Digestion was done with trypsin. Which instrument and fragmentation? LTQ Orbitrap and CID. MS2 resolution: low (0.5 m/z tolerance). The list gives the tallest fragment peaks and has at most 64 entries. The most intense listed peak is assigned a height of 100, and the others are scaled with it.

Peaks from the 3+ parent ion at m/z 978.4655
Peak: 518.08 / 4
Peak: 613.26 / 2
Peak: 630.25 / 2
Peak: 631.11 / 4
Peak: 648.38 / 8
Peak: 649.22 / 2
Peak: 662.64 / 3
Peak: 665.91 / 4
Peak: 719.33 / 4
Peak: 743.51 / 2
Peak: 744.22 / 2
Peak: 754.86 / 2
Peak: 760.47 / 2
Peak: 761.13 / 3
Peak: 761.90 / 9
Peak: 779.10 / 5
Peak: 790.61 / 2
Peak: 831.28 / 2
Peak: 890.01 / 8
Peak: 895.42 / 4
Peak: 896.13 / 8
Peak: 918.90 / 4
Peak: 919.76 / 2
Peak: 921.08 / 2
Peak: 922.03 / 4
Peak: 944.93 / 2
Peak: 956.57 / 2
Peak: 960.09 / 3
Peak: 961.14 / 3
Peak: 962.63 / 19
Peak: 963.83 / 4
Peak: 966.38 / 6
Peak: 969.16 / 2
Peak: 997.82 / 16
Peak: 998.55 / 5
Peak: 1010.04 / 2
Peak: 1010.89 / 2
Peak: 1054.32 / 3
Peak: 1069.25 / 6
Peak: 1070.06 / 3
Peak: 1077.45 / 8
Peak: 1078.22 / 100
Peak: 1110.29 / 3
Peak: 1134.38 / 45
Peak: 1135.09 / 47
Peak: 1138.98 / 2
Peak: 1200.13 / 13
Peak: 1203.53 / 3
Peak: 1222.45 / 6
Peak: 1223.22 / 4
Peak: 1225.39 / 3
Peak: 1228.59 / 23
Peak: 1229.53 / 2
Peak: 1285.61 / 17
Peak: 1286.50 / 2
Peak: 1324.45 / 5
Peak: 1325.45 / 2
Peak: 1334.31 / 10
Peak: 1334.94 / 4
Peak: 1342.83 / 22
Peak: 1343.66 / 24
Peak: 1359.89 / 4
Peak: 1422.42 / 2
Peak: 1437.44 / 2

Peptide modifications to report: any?
Reportable modification: yes; carbamidomethylation on C8.

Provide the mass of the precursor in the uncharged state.
From (m/z − 1.00728) × 3 we get 2932.375 Da.

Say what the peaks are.
790.61 → y14 2+
918.90 → y16 2+ +EQ
962.63 → y17 2+ +S
997.82 → y18 2+ +A
1078.22 → y19 2+ +C[+57.0215]
1134.38 → y20 2+ +I
1200.13 → y21 2+ +M
1228.59 → y22 2+ +G
1285.61 → y23 2+ +N
1342.83 → y24 2+ +D
896.13 → y24 3+
1077.45 → b20 2+
1334.31 → y24-H2O 2+

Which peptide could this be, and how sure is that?
TFDNGMIC[+57.0215]ASEQAAIVDSEIYDEVKK
Match probability: 0.99

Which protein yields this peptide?
Aldehyde-alcohol dehydrogenase (C8U37_1337, A0A2T5I843), residues 251 to 276.